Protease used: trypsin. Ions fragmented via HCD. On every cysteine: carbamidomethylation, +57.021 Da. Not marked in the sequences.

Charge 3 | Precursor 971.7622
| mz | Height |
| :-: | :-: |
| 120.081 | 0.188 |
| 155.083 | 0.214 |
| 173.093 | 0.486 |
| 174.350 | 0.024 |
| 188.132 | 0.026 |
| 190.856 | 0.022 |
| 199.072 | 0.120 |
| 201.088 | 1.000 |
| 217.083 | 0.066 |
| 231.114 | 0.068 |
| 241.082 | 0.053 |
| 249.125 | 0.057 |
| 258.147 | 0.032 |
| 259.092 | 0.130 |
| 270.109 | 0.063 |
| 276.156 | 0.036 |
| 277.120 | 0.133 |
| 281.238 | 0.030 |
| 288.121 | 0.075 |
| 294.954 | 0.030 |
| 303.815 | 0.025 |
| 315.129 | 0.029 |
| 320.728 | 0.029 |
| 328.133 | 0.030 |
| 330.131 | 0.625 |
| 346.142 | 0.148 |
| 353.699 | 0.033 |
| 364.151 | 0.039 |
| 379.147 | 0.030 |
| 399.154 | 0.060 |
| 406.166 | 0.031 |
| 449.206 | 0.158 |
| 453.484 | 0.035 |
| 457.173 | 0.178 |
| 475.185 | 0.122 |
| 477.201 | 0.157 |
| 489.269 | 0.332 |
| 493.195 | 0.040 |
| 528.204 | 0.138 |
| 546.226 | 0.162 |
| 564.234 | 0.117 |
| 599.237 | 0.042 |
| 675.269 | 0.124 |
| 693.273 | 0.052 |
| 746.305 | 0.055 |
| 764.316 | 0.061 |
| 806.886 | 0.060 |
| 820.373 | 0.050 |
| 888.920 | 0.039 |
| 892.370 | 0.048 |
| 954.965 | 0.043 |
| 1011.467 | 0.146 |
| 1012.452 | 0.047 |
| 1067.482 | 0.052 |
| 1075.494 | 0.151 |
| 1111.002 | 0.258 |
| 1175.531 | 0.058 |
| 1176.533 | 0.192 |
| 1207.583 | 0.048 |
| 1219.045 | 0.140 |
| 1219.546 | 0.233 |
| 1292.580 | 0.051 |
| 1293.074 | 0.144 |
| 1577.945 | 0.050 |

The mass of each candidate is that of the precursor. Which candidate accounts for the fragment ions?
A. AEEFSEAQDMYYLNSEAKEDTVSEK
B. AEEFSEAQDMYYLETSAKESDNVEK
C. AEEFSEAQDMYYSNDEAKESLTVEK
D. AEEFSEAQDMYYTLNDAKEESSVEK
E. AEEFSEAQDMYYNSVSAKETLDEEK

Answer: B (AEEFSEAQDMYYLETSAKESDNVEK).

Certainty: 0.99
Peak assignments: 120.081 [imm F], 173.093 [a2], 199.072 [int SE-H2O], 201.088 [b2], 217.083 [int SE], 241.082 [int EE-H2O], 249.125 [int EF-CO], 258.147 [y2-H2O], 259.092 [int EE], 270.109 [int SEA-H2O], 276.156 [y2], 277.120 [int EF], 288.121 [int SEA], 315.129 [int AQD], 330.131 [b3], 346.142 [int EFS-H2O], 364.151 [int EFS], 406.166 [int EEF], 449.206 [a4], 477.201 [b4], 489.269 [y4], 493.195 [int EEFS], 546.226 [b5-H2O], 564.234 [b5], 675.269 [b6-H2O], 693.273 [b6], 746.305 [b7-H2O], 764.316 [b7], 806.886 [y14 2+], 820.373 [y7], 892.370 [b8], 1011.467 [y17 2+], 1075.494 [y18 2+], 1111.002 [y19 2+], 1175.531 [y20 2+], 1207.583 [y11], 1219.045 [y21 2+], 1219.546 [y21 2+ M+1], 1292.580 [y22 2+], 1293.074 [y22 2+ M+1]